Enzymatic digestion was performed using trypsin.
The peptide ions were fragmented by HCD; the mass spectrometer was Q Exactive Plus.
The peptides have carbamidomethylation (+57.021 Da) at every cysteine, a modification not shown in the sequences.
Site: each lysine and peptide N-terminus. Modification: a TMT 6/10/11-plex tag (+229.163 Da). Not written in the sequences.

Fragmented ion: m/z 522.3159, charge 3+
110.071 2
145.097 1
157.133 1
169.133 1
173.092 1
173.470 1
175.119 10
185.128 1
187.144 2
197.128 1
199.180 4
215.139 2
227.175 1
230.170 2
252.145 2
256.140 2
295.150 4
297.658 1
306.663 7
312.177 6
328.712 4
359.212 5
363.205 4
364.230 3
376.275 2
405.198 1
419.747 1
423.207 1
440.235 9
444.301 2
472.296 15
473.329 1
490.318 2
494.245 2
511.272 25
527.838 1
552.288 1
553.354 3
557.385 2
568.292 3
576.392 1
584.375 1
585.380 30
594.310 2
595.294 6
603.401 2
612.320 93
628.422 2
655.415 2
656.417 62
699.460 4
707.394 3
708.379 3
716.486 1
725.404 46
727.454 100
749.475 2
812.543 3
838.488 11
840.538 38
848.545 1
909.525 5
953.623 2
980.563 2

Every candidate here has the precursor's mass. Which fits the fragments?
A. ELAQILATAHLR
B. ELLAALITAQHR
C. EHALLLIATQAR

Which one? B, ELLAALITAQHR. b and y ions matched to peaks: 3 for A, 20 for B and 2 for C.

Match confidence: 0.99
Marked peaks:
- b5, 727.454
- y5, 612.320
- b4, 656.417
- y6, 725.404
- b6, 840.538
- b3, 585.380
- y4, 511.272
- b2, 472.296
- y7, 838.488
- y1, 175.119
- y3, 440.235
- y5^2+, 306.663
- y5-NH3, 595.294
- y2, 312.177
- b1, 359.212
- y8, 909.525
- y6^2+, 363.205
- a5, 699.460
- y2-NH3, 295.150
- internal LL-CO, 199.180
- y6-NH3, 708.379
- a6, 812.543
- y6-H2O, 707.394
- y4^2+, 256.140
- y5-H2O, 594.310
- internal IT, 215.139
- y4-NH3, 494.245
- a3, 557.385
- a2, 444.301
- b7, 953.623
- y9, 980.563
- H immonium, 110.071
- intact tag, 230.170
- a4, 628.422
- internal IT-CO, 187.144
- y3-NH3, 423.207
- internal TA-CO, 145.097
- internal LA-CO, 157.133
- internal IT-H2O, 197.128
- internal LA, 185.128
- internal TA, 173.092
- y7^2+, 419.747
- internal LL, 227.175
- y5-H2O^2+, 297.658